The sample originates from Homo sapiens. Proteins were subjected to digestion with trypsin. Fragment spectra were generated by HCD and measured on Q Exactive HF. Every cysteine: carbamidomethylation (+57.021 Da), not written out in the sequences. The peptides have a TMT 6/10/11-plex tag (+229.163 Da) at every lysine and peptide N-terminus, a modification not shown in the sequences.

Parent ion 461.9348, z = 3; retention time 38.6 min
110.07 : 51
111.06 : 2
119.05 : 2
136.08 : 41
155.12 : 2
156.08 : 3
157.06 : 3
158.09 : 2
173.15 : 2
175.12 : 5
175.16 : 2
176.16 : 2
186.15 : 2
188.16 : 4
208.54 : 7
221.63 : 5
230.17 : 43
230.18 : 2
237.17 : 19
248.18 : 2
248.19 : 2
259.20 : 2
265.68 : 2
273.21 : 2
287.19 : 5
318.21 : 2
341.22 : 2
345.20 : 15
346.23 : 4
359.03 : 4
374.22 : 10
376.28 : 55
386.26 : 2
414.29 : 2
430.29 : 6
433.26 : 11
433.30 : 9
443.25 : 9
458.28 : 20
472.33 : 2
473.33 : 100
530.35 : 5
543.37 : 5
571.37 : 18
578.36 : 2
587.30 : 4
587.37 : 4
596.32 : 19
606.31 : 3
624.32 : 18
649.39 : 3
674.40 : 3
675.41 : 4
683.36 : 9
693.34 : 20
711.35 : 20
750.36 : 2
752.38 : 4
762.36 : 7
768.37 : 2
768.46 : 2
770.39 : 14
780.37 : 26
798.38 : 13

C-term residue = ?
K (lysine).

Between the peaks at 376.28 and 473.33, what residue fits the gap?
The match is proline (P): gap 97.05, residue mass 97.05.

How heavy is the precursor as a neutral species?
Mass (neutral) 1382.783 Da, computed as (m/z − 1.00728) × 3.

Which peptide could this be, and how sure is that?
  GSSYSSIPK (0.99)

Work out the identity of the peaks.
- 136.08: imm(Y)
- 230.17: whole tag
- 237.17: y(2)^2+
- 259.20: a(1)
- 287.19: b(1)
- 346.23: a(2)
- 374.22: b(2)
- 376.28: y(1)
- 433.26: a(3)
- 443.25: b(3)-H2O
- 473.33: y(2)
- 596.32: a(4)
- 606.31: b(4)-H2O
- 624.32: b(4)
- 683.36: a(5)
- 693.34: b(5)-H2O
- 711.35: b(5)
- 770.39: a(6)
- 780.37: b(6)-H2O
- 798.38: b(6)
Probable co-eluting peptide: DLLHSGPGK (3+), giving y(2) 433.30, b(2) 458.28, y(3) 530.35, b(3) 571.37, y(4) 587.37, y(5) 674.40